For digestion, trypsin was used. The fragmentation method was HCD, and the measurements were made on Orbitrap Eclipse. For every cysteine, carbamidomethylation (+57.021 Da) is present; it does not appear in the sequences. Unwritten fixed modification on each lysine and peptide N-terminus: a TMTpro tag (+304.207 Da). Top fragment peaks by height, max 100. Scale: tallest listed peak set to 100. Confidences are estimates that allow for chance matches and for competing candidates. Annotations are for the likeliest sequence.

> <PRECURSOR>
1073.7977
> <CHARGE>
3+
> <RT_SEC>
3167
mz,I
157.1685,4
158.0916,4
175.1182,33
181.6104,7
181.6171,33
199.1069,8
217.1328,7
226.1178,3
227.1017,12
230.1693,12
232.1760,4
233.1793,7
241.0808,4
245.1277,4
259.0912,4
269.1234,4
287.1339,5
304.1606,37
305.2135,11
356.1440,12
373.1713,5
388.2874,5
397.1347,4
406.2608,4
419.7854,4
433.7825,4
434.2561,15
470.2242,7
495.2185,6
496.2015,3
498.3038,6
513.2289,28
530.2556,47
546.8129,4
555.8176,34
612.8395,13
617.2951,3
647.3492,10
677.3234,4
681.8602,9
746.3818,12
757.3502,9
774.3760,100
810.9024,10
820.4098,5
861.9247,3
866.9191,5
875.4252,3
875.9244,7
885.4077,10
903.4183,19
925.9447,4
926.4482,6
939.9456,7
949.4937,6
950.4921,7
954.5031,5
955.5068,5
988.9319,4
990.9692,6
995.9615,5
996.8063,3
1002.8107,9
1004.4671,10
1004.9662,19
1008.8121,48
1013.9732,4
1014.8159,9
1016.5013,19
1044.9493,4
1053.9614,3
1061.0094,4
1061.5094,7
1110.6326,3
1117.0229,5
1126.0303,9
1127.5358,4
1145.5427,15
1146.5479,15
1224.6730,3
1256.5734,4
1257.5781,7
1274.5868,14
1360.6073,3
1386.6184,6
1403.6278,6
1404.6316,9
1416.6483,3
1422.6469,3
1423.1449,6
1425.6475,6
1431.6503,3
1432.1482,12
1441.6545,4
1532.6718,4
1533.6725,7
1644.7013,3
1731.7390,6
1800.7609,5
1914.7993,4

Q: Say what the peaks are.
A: [(175.1182, "y1"), (304.1606, "y2"), (530.2556, "y4"), (677.3234, "y5"), (774.3760, "y6"), (903.4183, "y7"), (1016.5013, "y8"), (1145.5427, "y9"), (1274.5868, "y10"), (1403.6278, "y11"), (1532.6718, "y12"), (434.2561, "b1"), (433.7825, "b2++"), (498.3038, "b3++"), (1110.6326, "b4"), (555.8176, "b4++"), (1224.6730, "b5"), (612.8395, "b5++"), (158.0916, "y1-NH3"), (287.1339, "y2-NH3"), (513.2289, "y4-NH3"), (757.3502, "y6-NH3"), (885.4077, "y7-H2O"), (1127.5358, "y9-H2O"), (1256.5734, "y10-H2O"), (1644.7013, "y13-NH3"), (546.8129, "b4-H2O++"), (647.3492, "b6-H3PO4++"), (988.9319, "b11-H3PO4++"), (406.2608, "a1"), (199.1069, "int(EP-CO)"), (217.1328, "int(PF-CO)"), (227.1017, "int(EP)"), (241.0808, "int(EE-H2O)"), (245.1277, "int(PF)"), (259.0912, "int(EE)"), (356.1440, "int(PEE)"), (305.2135, "whole tag"), (1146.5479, "y9 M+1"), (1404.6316, "y11 M+1"), (1533.6725, "y12 M+1")]

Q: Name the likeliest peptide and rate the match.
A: EKEDNS[Phospho]S[Phospho]EEEEEIEPFPEER (confidence 0.99)

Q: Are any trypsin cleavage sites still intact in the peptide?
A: Yes, 1; the enzyme did not cut after K2.

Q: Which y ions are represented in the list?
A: y1, y2, y4, y5, y6, y7, y8, y9, y10, y11 and y12.